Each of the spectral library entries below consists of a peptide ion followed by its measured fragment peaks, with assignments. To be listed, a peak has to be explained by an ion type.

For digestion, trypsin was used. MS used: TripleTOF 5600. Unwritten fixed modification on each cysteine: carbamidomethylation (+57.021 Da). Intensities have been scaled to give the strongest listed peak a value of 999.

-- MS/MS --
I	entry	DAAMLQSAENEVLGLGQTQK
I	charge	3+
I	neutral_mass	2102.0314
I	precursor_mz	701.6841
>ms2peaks
147.111 35 y1;
159.077 30 a2;
187.072 102 b2;
226.082 40 internal-EN-H2O;
244.093 53 internal-EN;
258.110 334 b3;
258.148 77 y2-NH3;
275.172 54 y2;
287.136 41 internal-QSA;
373.135 34 internal-ENE;
376.220 140 y3;
389.149 149 b4;
416.180 44 internal-QSAE;
502.235 127 b5;
504.274 65 y4;
561.300 495 y5;
674.386 138 y6;
713.389 30 y7-H2O;
717.324 30 b7;
731.405 999 y7;
737.385 35 y14 2+;
788.354 47 b8;
801.403 77 y15 2+;
844.492 613 y8;
943.560 112 y9;
1031.445 30 b10;
1142.468 29 b11-H2O;
1160.491 306 b11;
1241.556 30 b12-H2O;
1259.564 113 b12;
1429.670 42 b14
Confidence: almost certain

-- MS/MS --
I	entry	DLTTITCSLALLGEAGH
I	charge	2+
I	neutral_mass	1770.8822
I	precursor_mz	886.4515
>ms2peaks
156.076 37 y1;
213.099 37 y2;
215.141 20 internal-LT;
229.116 67 b2;
284.134 109 y3;
312.154 95 b3-H2O;
330.169 76 b3;
413.203 311 b4-H2O;
431.208 87 b4;
470.200 420 y5;
526.288 279 b5-H2O;
544.298 104 b5;
583.285 246 y6;
627.334 49 b6-H2O;
645.346 53 b6;
696.364 208 y7;
767.406 225 y8;
772.394 37 y15 2+;
787.364 27 b7-H2O;
880.495 90 y9;
967.522 257 y10;
987.481 42 b9-H2O;
1058.533 53 b10-H2O;
1076.533 101 b10;
1109.546 24 y11-H2O;
1127.559 318 y11;
1171.602 47 b11-H2O;
1189.619 121 b11;
1210.602 22 y12-H2O;
1228.602 999 y12;
1284.697 83 b12-H2O;
1302.698 173 b12;
1341.697 164 y13;
1442.731 54 y14;
1559.802 22 b15
Confidence: almost certain